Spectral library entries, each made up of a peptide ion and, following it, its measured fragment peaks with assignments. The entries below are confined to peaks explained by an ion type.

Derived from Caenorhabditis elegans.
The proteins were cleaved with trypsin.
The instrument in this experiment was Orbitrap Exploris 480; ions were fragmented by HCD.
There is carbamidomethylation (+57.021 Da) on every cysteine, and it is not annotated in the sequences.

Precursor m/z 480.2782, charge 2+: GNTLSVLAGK
129.102 57 y1-H2O
130.085 40 y1-NH3
147.112 36 y1
155.045 21 b2-NH3
172.071 40 b2
201.123 11 LS internal
204.134 30 y2
255.109 22 b3-H2O
273.118 23 b3
275.171 49 y3
300.192 11 LSV internal
385.741 22 y8-H2O++
388.254 29 y4
487.320 9 y5
574.353 100 y6
687.437 36 y7
788.491 23 y8
Confidence: high

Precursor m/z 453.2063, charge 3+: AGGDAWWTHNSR
129.065 62 b2
159.090 69 imm. W
175.118 89 y1
513.254 39 y4
614.297 90 y5
643.784 31 y11++
800.377 100 y6
Confidence: high

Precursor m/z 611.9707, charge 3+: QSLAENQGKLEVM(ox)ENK
129.102 72 y1-H2O
147.113 22 y1
188.103 14 a2
198.087 20 b2-H2O
201.086 15 AE internal
216.097 12 b2
261.153 33 y2
311.172 11 b3-H2O
312.155 31 b3-NH3
383.194 17 b4-NH3
537.227 11 y4
587.796 11 y10-NH3++
596.300 10 y10++
605.965 74 precursor-H2O+++
606.297 100 precursor-NH3+++
636.300 21 y5
653.325 34 y11++
685.850 11 y12-CH4SO++
701.340 13 y6-CH4SO
708.838 24 y12-H2O++
717.846 43 y12++
721.364 16 y13-CH4SO++
753.365 64 y13++
765.344 26 y6
809.906 21 y14++
853.426 11 y15++
878.427 31 y7
1063.544 24 y9
Confidence: high

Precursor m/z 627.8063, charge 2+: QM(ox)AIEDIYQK
129.101 31 y1-H2O
130.086 15 y1-NH3
136.075 100 imm. Y
147.112 36 y1
157.133 19 AI-CO internal
185.129 9 AI internal
257.161 15 y2-H2O
258.145 25 y2-NH3
259.073 83 b2-NH3
275.171 34 y2
276.101 15 b2
292.130 23 YQ internal
330.110 89 b3-NH3
358.162 13 IED internal
438.232 43 y3
443.201 17 b4-NH3
551.320 24 y4
618.798 93 precursor-H2O++
666.341 30 y5
686.272 37 b6-H2O
777.376 15 y6-H2O
795.386 89 y6
908.463 35 y7
979.502 61 y8
Confidence: high

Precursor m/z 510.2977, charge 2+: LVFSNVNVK
120.080 25 imm. F
129.102 13 y1-H2O
130.085 6 y1-NH3
147.113 11 y1
185.164 100 a2
213.158 30 b2
360.222 11 b3
404.219 6 y7++
573.333 15 y5
660.366 34 b6
807.432 83 y7
906.503 7 y8
Confidence: high

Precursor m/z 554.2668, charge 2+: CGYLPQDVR
133.042 11 a1
136.075 32 imm. Y
175.118 15 y1
218.059 34 b2
274.186 34 y2
307.665 8 y5++
353.125 15 a3
381.121 73 b3
614.322 100 y5
727.409 23 y6
890.461 12 y7
947.487 11 y8
Confidence: high